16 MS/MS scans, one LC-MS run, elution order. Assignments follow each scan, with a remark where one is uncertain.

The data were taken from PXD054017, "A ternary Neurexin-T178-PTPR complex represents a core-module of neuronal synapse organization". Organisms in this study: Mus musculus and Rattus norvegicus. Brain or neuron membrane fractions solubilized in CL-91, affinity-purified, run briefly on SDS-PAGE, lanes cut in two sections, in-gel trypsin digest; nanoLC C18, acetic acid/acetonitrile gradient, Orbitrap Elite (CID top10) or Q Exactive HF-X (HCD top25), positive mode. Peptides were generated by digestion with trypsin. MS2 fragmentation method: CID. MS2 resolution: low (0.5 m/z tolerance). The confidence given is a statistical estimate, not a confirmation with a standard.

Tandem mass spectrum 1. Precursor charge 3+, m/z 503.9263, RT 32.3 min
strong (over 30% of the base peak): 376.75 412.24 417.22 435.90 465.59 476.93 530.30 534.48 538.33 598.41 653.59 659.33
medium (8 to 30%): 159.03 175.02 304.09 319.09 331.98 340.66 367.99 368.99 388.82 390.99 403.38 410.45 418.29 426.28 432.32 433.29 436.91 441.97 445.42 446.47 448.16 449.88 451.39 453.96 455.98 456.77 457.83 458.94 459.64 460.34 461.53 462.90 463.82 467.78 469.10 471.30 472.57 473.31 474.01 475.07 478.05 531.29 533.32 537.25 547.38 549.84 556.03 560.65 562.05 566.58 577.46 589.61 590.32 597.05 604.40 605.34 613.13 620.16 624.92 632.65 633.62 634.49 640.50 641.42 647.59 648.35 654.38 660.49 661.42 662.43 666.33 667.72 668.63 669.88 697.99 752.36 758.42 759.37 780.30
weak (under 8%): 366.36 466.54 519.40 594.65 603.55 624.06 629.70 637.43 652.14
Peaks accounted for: y11^3+ 465.59, y4 530.30, y5 659.33, y9^2+ 598.41, y3 417.22, b6^2+ 376.75, b9-18^2+ 538.33, y8^2+ 534.48, b9^2+ 547.38, y5 iso1 660.49, y1 175.02, y6 758.42, y2 304.09, b7^2+ 426.28, y4 iso1 531.29, y3 iso1 418.29, y11^2+ 697.99, y10^2+ 662.43, a2 159.03, b6 752.36, y6 iso1 759.37, b5 637.43
Candidates:
  DAQKH(cam)DVELLER 55%
  DAQKHD(cam)VELLER 10%
  DAQK(cam)HDVELLER 5%
Localization is not certain.

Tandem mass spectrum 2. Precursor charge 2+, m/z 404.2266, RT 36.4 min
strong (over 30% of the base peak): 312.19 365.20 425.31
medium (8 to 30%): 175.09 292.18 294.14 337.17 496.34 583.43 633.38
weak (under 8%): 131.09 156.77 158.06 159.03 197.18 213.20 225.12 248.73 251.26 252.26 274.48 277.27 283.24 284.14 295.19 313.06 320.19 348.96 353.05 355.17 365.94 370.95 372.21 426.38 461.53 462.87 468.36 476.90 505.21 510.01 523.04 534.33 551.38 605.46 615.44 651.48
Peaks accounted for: y2 or b3 312.19, b4 425.31, y3-18 365.20, b3-18 294.14, y1 175.09, y4 or b5 496.34, b6 633.38, y4^2+ 248.73, a6 605.46, b2-18 197.18, b4 iso1 426.38
Candidates:
  (fo)-VSPLAHR 85%

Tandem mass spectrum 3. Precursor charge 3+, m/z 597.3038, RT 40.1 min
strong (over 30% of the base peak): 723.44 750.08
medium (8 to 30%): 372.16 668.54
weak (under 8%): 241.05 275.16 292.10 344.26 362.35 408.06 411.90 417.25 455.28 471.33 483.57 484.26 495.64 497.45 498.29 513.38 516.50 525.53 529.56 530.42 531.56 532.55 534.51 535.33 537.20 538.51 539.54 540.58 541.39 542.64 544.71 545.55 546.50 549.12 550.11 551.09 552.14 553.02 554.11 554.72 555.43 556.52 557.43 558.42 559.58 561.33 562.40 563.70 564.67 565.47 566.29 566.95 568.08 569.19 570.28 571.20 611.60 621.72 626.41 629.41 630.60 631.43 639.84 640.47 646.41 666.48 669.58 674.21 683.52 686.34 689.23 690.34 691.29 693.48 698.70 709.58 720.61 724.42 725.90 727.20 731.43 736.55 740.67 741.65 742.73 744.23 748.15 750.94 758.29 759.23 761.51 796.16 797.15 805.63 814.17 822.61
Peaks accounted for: y14^2+ 750.08, y13^2+ 668.54, b2 292.10, y7 822.61, y6 666.48, b3 455.28
Candidates:
  YQYGGLNS(fo)GRPVTPPR 50%
  YQYGGLNSGRPVT(fo)PPR 35%
Localization is not certain.

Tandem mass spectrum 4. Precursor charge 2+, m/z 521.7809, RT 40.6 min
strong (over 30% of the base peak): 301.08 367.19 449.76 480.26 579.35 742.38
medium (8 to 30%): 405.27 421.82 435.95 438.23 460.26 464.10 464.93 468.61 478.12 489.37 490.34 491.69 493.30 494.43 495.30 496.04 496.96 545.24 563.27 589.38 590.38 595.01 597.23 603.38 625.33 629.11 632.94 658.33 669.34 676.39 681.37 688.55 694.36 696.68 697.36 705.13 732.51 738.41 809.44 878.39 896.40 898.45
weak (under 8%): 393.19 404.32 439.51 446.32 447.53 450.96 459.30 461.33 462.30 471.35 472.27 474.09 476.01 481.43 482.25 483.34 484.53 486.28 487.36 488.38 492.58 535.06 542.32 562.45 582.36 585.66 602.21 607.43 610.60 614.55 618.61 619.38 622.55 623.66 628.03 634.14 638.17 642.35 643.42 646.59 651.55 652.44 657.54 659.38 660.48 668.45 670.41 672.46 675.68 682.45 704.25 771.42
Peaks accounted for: y6 742.38, y4 480.26, y7^2+ 449.76, y5 579.35, y3 367.19, b3 301.08, b8 896.40, b5 563.27, b6 676.39, b4 464.10, y7 898.45, b6-18 658.33, b8-18 878.39, b5-18 545.24, y4 iso1 481.43
Candidates:
  SGK(fo)YVLGYK 90%

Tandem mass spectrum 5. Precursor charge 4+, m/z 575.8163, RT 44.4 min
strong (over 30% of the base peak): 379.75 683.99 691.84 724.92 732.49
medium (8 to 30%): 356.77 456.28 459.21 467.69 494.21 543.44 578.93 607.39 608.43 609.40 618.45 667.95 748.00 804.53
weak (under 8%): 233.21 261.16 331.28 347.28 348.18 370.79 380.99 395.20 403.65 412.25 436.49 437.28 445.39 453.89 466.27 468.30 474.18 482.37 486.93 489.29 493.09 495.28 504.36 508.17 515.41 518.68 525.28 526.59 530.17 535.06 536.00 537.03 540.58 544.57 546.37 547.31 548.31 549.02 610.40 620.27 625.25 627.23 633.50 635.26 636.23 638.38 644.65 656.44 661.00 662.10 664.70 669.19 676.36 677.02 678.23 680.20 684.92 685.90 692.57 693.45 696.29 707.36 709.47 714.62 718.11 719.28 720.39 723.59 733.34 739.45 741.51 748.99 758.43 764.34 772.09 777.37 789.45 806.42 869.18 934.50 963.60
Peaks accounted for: y12^2+ 683.99, y20^3+ 724.92, y19^3+ 691.84, y6^2+ 379.75, y9^2+ 543.44, y13^2+ 748.00, b9^2+ 467.69, y4-18 or y12^3+ 456.28, y10^2+ 578.93, y14^2+ 804.53, y6 758.43, b8 806.42, b9 934.50, b7 693.45, y4 474.18
Candidates:
  KVAAGHELQPLAIVDQRPS(fo)SR 45%
  KVAAGHELQPLAIVDQRPSS(fo)R 45%
Localization is not certain.

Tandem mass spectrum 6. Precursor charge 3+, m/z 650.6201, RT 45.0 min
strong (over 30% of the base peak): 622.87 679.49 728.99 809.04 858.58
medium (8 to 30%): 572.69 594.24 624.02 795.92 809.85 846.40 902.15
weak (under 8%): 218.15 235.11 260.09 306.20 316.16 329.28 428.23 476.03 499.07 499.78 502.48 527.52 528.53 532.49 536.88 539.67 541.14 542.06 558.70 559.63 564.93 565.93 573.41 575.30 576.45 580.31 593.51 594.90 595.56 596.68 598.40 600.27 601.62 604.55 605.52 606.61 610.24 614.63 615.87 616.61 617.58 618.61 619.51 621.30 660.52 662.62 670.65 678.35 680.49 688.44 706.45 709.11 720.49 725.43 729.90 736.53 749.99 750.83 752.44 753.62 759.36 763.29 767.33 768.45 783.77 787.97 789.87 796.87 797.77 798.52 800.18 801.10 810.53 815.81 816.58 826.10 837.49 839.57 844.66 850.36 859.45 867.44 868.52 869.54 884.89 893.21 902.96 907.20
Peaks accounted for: y13^2+ 809.04, y10^2+ 622.87, y11^2+ 679.49, y14^2+ 858.58, y12^2+ 728.99, y14^3+ 572.69, y15^2+ 902.15, y9^2+ 594.24, y6 759.36, b7 763.29, b6 706.45, b2 235.11
Candidates:
  FSVC(cam)VLGD(cam)QQHC(cam)DEAK 35%
  FSVC(cam)VLGDQQH(cam)C(cam)DEAK 30%
Localization is not certain.

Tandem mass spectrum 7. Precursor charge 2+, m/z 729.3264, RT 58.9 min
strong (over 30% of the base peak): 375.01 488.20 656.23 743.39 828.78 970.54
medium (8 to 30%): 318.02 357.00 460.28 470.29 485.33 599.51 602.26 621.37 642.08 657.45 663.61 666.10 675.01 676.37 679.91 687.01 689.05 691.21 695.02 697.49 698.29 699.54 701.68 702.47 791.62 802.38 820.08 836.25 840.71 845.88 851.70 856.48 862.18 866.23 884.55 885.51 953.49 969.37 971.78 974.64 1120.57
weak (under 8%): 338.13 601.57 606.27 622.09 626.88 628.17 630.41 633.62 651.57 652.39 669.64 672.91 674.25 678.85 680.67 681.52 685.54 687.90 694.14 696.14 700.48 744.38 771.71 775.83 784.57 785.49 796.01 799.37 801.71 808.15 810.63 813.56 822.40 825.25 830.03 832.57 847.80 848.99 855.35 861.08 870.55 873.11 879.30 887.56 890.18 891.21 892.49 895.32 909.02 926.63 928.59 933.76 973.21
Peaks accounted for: y6 743.39, y5 656.23, y8 970.54, b3 375.01, b4 488.20, y7 856.48, b7 802.38, y3 485.33, y8-17 953.49, b5 602.26, b10 1120.57, b4-18 470.29, a4 460.28, b2 318.02, y2 338.13, y6 iso1 744.38
Candidates:
  (fo)-C(cam)EGINISGNFYR 90%

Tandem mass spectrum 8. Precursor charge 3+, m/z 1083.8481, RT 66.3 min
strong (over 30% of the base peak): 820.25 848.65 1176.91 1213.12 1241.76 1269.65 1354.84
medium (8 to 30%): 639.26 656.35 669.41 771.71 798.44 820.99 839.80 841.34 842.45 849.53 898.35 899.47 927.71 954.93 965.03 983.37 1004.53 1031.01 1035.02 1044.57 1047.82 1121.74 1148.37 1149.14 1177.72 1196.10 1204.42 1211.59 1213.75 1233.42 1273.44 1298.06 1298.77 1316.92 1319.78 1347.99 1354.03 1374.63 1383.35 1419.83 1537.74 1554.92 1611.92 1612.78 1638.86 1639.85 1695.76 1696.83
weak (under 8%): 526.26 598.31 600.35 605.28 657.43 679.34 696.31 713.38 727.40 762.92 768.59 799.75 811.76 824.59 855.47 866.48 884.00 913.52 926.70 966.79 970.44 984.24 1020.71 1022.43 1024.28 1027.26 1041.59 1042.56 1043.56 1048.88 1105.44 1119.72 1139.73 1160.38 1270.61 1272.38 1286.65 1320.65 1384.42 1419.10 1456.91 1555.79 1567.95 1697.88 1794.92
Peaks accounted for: y15^2+ 848.65, y23^2+ 1176.91, y22^2+ 1148.37, y19^2+ 1047.82, y25^2+ 1298.06, y18^2+ 983.37, y15 1695.76, y15 iso1 1696.83, y10 1211.59, y13^2+ 771.71, b7 656.35, b7-17 639.26, b17 1554.92, b11 1042.56, b17 iso1 1555.79, y5 713.38, y16 1794.92, y8 970.44, y7 855.47, b11 iso1 1043.56, y17^2+ 926.70, y5-17 696.31
Candidates:
  GGNQEAVIEGSGGELGVPGSWGLQDAAC(cam)H(cam)LAR 50%
  (cam)-GGNQEAVIEGSGGELGVPGSWGLQDAAC(cam)HLAR 5%
  GGNQE(cam)AVIEGSGGELGVPGSWGLQDAAC(cam)HLAR 5%
Localization is not certain.

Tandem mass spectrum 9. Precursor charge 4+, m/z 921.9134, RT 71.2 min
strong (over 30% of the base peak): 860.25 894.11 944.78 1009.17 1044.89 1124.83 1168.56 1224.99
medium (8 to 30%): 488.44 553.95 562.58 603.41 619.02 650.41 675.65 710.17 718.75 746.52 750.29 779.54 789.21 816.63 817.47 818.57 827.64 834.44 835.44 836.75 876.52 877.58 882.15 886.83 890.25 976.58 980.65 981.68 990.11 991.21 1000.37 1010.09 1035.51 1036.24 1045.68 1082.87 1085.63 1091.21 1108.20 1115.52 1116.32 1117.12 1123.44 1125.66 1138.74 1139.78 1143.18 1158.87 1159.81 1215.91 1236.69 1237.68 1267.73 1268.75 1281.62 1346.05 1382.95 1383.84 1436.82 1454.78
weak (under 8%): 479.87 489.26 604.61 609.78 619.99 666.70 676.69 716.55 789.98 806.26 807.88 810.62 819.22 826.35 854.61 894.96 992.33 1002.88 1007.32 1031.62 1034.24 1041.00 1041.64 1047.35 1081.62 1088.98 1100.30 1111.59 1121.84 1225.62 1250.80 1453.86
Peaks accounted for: y19^2+ 1168.56, y18^2+ 1124.83, y16^2+ 1009.17, y17^2+ 1044.89, y15^2+ 944.78, y20^2+ 1224.99, b9 1123.44, b10^2+ 619.02, y24^3+ 980.65, b8 976.58, b10 1236.69, y21^2+ or y10-18 1281.62, b12 1436.82, b14^2+ 834.44, y8 1085.63, y10^2+ 650.41, y19^3+ 779.54
Candidates:
  HYTQSETEFLLSC(cam)AETDEN(deam)ETLDYEEFVKR 75%
  HYTQSETEFLLSC(cam)AETDENETLDYEEFVKR as its M+1 isotope 15%
Deamidation and a 13C precursor both add about 1 Da.

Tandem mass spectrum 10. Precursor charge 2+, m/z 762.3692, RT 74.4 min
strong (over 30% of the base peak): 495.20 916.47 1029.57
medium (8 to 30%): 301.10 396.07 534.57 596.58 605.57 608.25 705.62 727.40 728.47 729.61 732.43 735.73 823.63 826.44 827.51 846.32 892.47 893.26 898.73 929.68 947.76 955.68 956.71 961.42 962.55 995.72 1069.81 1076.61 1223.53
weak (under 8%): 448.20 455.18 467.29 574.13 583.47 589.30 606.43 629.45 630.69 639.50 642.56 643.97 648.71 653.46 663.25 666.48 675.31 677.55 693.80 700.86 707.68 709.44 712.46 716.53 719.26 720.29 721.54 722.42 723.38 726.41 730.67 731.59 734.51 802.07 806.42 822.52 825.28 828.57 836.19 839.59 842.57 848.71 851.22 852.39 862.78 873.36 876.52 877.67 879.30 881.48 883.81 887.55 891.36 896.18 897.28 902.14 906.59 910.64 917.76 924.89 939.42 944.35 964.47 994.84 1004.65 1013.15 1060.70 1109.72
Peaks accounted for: y8 916.47, b4 495.20, y9 1029.57, b3 396.07, b10 1223.53, b5 608.25, y3 301.10, b9 1076.61, b7 891.36, b7-18 873.36, y4 448.20, a4 467.29
Candidates:
  (fo)-M(ox)YGVLPWNAFPGK 90%

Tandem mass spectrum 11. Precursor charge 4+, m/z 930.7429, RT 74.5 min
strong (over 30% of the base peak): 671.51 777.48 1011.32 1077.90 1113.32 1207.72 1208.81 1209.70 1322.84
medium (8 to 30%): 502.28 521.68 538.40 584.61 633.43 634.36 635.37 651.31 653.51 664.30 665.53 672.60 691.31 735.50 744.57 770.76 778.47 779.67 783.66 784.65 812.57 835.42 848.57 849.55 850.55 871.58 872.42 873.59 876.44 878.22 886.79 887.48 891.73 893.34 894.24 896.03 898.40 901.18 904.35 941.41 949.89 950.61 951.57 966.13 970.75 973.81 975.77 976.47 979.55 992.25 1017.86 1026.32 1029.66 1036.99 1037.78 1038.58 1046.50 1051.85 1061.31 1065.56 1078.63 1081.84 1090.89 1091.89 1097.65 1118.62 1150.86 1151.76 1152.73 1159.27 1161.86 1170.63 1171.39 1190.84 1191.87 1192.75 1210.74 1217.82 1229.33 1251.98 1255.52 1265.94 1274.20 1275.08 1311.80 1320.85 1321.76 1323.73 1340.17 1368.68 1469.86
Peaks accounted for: y7 671.51, y22^2+ 1077.90, a7 777.48, y23^2+ 1113.32, y8 784.65, y24^2+ 1170.63, y9 871.58, b25^2+ 1340.17, y6 584.61, y18^2+ 891.73, b23^2+ 1255.52, b24^2+ 1311.80, y19^2+ 941.41, b11 1217.82, b10 1118.62, y7 iso1 672.60, y9 iso1 872.42
Candidates:
  SLQEHLPDVVVYN(deam)AGTDVLEGDRLGGLSISPAGIVK 65%
  SLQEHLPDVVVYNAGTDVLEGDR(cit)LGGLSISPAGIVK 10%
Localization is not certain.

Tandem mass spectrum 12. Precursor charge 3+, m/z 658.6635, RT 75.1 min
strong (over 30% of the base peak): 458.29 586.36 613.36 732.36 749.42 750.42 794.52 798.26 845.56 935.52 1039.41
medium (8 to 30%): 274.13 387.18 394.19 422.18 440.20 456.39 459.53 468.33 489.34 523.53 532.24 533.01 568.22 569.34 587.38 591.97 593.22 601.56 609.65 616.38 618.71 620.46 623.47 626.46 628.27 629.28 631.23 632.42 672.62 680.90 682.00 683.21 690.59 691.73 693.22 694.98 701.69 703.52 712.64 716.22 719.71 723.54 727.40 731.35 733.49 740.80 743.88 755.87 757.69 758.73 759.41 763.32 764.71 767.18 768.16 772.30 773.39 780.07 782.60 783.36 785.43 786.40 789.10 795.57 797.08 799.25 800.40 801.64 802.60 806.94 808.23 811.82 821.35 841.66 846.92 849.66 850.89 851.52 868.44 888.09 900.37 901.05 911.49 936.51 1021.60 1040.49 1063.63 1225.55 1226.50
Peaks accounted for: -
Candidates: unidentified

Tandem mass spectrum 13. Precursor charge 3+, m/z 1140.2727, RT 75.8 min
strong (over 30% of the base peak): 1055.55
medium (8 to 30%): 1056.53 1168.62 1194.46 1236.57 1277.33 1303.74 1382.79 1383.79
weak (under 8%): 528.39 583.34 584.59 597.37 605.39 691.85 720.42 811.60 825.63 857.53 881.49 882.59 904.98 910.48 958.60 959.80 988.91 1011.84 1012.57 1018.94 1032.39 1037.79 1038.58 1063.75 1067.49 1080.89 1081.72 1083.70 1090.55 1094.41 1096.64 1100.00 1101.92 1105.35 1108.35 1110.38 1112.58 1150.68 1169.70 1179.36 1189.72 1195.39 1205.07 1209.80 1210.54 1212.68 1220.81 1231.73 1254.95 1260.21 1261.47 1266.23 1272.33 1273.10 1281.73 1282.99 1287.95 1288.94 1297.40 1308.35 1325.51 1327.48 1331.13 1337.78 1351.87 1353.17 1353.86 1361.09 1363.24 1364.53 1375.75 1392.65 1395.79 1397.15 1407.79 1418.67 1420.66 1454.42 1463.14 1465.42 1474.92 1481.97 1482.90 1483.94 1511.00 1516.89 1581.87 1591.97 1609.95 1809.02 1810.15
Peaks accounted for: y9 1055.55, y9 iso1 1056.53, y10 1168.62, y12 1382.79, y12 iso1 1383.79, y5 605.39, b12 1209.80, b13 1395.79, y11 1281.73, b11 1081.72, y10 iso1 1169.70, b17 1809.02, y26^2+ 1474.92, b8 825.63, y6 720.42, y10-18 1150.68, b6 583.34, b17 iso1 1810.15, y7 857.53, y8 958.60, b15 1581.87, y14 1609.95
Candidates:
  AVLDALLEGKAQWGENLQVTLIPTHDTEVTR as its M+1 isotope 70%
  AVLDALLEGKAQWGEN(deam)LQVTLIPTHDTEVTR 20%
  AVLDALLEGKAQWGENLQ(deam)VTLIPTHDTEVTR 5%
Deamidation and a 13C precursor both add about 1 Da.

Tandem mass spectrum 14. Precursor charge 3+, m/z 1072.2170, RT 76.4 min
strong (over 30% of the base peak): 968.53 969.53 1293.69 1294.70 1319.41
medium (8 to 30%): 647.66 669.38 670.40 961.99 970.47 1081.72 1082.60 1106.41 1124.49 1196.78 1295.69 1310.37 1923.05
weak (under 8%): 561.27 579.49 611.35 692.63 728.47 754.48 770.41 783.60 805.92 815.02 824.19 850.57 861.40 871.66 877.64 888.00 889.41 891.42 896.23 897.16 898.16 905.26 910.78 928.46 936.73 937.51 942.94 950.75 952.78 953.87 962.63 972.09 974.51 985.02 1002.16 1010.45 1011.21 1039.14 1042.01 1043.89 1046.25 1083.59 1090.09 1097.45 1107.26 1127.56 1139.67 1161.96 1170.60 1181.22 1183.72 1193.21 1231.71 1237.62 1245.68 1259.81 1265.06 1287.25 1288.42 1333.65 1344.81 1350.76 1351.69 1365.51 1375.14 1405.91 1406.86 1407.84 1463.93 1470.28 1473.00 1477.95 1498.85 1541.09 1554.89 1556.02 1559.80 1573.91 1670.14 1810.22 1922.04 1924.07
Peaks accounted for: y11 1293.69, y8 968.53, y11 iso1 1294.70, y8 iso1 969.53, b19^2+ 1124.49, y18^2+ 1106.41, y11^2+ 647.66, y9 1081.72, b16^2+ 961.99, b16 iso1 1923.05, y5 669.38, y10 1196.78, b16 1922.04, y12 1406.86, b5-18 561.27, y6 770.41
Candidates:
  YLSSQPSIQKPE(cam)VFFLPDLPTTPYFSR 50%
  YLSSQPSIQK(cam)PEVFFLPDLPTTPYFSR 15%
Localization is not certain.

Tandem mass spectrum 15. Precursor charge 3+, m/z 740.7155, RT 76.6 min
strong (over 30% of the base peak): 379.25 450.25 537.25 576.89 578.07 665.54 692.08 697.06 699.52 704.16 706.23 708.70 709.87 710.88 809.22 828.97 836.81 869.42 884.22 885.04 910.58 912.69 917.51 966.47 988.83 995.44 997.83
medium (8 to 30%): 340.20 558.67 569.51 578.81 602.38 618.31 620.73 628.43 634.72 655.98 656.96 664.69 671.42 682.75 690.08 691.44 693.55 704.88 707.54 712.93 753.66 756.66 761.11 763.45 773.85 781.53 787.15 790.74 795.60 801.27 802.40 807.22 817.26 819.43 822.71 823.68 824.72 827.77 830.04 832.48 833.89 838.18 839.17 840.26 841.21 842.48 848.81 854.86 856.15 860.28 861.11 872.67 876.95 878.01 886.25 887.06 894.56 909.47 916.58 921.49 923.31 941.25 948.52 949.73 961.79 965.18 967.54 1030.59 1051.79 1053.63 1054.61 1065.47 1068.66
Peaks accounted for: -
Candidates: unassigned

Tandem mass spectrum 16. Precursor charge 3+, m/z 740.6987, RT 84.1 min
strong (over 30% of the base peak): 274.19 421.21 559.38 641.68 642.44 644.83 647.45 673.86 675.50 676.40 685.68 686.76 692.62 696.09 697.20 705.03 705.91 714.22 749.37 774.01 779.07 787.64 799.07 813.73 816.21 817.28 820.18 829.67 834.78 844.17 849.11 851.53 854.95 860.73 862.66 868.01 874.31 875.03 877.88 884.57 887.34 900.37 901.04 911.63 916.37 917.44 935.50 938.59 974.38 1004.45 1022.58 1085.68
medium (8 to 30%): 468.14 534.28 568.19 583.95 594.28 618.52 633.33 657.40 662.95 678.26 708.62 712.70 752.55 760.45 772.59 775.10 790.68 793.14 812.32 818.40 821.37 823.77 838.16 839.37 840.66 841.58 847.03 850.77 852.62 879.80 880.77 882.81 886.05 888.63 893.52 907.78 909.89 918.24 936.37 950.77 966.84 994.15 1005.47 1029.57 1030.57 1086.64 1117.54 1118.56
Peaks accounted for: b17^2+ 974.38, b15^2+ 844.17, b14^2+ 787.64, b12^2+ 685.68, y4 421.21, b13^2+ 714.22, y10 1085.68, y6 647.45, y3 274.19, y8 851.53, y9 938.59, b6 749.37, b18^2+ or b9 1022.58, b8 935.50, b10-18 1117.54, b8 iso1 936.37, y5 534.28, y10 iso1 1086.64, b10-18 iso1 1118.56
Candidates:
  IYQGTE(cam)ADSIFSGFLIFPSA 15%
  IYQGTEAD(cam)SIFSGFLIFPSA 5%
Localization is not certain.